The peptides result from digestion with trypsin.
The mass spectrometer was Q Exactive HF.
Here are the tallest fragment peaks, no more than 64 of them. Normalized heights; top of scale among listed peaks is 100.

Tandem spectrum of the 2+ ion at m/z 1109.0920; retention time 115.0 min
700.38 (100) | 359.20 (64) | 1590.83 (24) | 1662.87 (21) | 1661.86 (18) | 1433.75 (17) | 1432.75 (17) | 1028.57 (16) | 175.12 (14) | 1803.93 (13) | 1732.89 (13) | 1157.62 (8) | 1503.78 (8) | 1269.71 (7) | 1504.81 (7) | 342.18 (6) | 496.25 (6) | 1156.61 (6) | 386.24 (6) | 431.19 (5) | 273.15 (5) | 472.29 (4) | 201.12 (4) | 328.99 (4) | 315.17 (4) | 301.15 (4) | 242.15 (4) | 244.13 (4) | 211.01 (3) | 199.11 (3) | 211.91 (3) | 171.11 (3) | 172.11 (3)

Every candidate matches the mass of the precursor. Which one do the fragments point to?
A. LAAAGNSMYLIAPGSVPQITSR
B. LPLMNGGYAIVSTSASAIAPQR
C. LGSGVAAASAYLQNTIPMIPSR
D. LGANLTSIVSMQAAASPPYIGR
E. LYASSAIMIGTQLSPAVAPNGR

Best fit: C

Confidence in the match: 99%
Peak assignments:
  175.12 y1
  359.20 y3
  472.29 y4
  700.38 y6
  1028.57 y9
  1156.61 y10
  1269.71 y11
  1432.75 y12
  1503.78 y13
  1590.83 y14
  1661.86 y15
  1732.89 y16
  1803.93 y17
  171.11 b2
  315.17 b4
  342.18 y3-NH3
  242.15 internal LQ
  244.13 internal SGV
  301.15 internal GSGV
  1433.75 y12 iso1
  1662.87 y15 iso1